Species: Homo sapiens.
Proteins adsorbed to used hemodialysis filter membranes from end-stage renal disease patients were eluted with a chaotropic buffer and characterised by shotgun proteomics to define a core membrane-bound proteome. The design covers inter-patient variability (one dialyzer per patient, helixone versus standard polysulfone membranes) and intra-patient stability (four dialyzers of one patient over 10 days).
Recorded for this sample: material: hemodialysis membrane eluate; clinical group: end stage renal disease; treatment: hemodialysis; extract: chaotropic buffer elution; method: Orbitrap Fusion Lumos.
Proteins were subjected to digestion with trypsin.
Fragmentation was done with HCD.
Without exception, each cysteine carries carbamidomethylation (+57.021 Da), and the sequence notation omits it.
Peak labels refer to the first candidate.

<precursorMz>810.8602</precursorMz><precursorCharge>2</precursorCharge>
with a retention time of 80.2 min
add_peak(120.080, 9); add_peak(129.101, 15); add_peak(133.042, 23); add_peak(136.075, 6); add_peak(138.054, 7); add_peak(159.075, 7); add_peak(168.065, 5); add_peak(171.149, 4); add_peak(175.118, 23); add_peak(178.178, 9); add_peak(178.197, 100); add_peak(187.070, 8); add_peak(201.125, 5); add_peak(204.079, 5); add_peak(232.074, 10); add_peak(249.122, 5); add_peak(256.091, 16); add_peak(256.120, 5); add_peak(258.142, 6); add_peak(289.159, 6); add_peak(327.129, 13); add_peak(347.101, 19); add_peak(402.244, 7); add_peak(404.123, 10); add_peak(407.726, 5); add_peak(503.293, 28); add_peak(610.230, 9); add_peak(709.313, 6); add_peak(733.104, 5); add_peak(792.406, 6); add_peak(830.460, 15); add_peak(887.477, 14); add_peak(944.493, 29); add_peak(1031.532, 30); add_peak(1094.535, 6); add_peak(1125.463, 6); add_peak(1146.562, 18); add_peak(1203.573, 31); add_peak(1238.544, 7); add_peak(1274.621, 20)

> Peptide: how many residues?
16 residues in total.

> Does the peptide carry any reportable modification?
None.

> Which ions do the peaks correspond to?
y1 +R	175.118
y2 +N	289.159
y3 +L	402.244
y4 +T	503.293
y7 +PMV	830.460
y8 +G	887.477
y9 +G	944.493
y10 +S	1031.532
y11 +D	1146.562
y12 +G	1203.573
y13 +A	1274.621
b2 +DA	187.070
b3 +C	347.101
y14-NH3 2+	709.313
a2	159.075
internal VT	201.125
internal AC-CO	204.079
internal AC	232.074
internal CAGD	404.123
immonium C(cam)	133.042

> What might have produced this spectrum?
DACAGDSGGPMVTLNR
Posterior probability: 0.99